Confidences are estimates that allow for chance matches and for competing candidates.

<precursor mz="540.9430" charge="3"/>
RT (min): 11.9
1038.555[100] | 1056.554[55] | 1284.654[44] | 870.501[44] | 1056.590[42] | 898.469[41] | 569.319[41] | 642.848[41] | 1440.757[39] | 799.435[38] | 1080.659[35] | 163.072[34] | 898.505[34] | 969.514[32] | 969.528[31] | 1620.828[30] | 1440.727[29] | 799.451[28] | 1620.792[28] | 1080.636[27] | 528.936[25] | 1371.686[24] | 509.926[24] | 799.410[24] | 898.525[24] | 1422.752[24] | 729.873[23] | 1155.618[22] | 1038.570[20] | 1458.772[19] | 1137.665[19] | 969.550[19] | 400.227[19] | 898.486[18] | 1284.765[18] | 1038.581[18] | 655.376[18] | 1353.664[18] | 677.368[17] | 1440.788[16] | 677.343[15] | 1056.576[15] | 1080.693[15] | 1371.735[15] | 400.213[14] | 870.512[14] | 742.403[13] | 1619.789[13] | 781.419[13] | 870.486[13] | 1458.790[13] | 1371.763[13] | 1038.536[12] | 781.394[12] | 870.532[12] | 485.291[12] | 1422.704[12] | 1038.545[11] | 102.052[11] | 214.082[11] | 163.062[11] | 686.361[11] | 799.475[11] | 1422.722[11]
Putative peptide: LRHTFSGVASVESSSG, very high
PTMs: none; Precursor mass error: +10.4 ppm; Matched intensity: 40%; Bonds covered: 10 of 15; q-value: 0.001; Protein match: Alpha-2-HS-glycoprotein (AHSG, P12763); Residues: 311-326; Observed mass: 1619.807 Da; Order taken from the database: L1-F5, S15-G16
Peak identities:
163.072	y2+ +SG
655.376	b5+
742.403	b6+ +S
799.410	b7+ +G
400.213	b7++
898.486	b8+ +V
969.528	b9+ +A
1056.554	b10+ +S
1155.618	b11+ +V
1284.654	b12+ +E
642.848	b12++
1371.686	b13+ +S
686.361	b13++
1458.772	b14+ +S
729.873	b14++
781.419	b7-H2O+
1038.545	b10-H2O+
569.319	b11-H2O++
1353.664	b13-H2O+
677.343	b13-H2O++
1440.727	b14-H2O+
870.501	a8+
1620.792	parent+
102.052	imm E

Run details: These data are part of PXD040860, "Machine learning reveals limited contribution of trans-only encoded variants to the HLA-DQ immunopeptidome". Sample: Homo sapiens. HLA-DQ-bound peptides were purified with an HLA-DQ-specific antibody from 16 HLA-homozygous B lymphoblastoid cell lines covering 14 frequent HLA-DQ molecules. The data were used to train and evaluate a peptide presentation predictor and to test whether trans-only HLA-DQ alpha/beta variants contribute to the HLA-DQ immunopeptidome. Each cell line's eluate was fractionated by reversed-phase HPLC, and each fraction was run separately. Sample details: run type: fraction series; strain: IHW09075; material: HLA-homozygous B lymphoblastoid cells; medium: RPMI with 15% fetal bovine serum and sodium pyruvate; extract: HLA-DQ-bound peptides (SPVL3 antibody affinity eluate); fraction: RP-HPLC fraction 19. Take into account that no protease digestion was applied to these peptides. Spectra from TripleTOF 5600.